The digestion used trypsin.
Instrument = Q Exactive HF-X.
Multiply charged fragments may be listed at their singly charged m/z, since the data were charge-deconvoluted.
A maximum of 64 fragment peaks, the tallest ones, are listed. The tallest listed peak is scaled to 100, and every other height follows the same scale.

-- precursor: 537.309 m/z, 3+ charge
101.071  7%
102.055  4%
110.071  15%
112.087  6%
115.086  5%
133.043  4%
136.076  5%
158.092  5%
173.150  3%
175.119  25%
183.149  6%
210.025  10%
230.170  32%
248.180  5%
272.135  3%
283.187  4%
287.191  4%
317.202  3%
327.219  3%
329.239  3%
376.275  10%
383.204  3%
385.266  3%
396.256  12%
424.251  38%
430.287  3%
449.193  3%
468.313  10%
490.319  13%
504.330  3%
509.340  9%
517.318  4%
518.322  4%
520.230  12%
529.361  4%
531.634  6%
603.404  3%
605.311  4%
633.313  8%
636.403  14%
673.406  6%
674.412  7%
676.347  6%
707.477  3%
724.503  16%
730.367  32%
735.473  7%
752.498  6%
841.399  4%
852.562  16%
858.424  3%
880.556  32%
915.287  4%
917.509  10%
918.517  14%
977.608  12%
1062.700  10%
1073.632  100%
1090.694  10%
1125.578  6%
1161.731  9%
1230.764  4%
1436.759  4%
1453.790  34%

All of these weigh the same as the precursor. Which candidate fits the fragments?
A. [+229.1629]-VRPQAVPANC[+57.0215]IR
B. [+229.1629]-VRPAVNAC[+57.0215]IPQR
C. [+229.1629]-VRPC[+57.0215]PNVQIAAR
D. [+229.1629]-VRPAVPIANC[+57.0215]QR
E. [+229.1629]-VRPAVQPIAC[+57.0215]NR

Answer: E
Matches among the b and y ions: 7 for A, 6 for B, 3 for C, 6 for D and 14 for E.

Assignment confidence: confident, 99%
Labelled peaks: [(730.367, "y6"), (230.170, "tag ion"), (880.556, "b6"), (175.119, "y1"), (724.503, "a5"), (852.562, "a6"), (636.403, "b4-NH3"), (977.608, "b7"), (520.230, "y4"), (468.313, "b2-NH3"), (1062.700, "a8"), (1090.694, "b8"), (1161.731, "b9"), (633.313, "y5"), (101.071, "immonium Q"), (735.473, "b5-NH3"), (531.634, "parent-NH3^3+"), (1125.578, "y10"), (112.087, "immonium R-NH3"), (752.498, "b5"), (158.092, "y1-NH3"), (133.043, "immonium C(cam)"), (283.187, "b3-NH3^2+"), (841.399, "y7-NH3"), (272.135, "y2-NH3"), (858.424, "y7"), (327.219, "b4^2+"), (329.239, "b1"), (449.193, "y3")]